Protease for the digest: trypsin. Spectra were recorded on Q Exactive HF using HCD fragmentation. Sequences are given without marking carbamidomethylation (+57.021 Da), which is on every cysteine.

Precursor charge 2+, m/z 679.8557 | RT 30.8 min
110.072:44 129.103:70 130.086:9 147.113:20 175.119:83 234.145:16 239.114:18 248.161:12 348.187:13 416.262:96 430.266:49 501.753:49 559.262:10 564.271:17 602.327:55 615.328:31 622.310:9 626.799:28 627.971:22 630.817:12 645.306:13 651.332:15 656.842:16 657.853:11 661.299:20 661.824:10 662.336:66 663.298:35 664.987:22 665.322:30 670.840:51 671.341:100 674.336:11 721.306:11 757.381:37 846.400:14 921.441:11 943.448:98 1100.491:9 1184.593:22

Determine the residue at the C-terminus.
R, that is, arginine.

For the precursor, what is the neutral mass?
1357.697 Da = 2 × (m/z − 1.00728).

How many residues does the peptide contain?
The peptide is 11 residues long.

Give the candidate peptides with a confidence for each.
LKDREDADIQR (confidence 0.99)

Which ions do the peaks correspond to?
671.341 precursor-17^2, 943.448 b8, 416.262 y3, 175.119 y1, 602.327 y5, 501.753 y8^2, 757.381 b6, 1184.593 b10, 846.400 y7, 559.262 y9^2, 1100.491 y9-17

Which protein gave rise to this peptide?
General transcription factor 3C polypeptide 1 (GTF3C1, Q12789), residues 1819 to 1829.

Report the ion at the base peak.
You are looking at precursor-17^2 at m/z 671.341, which corresponds to the whole peptide after loss of ammonia.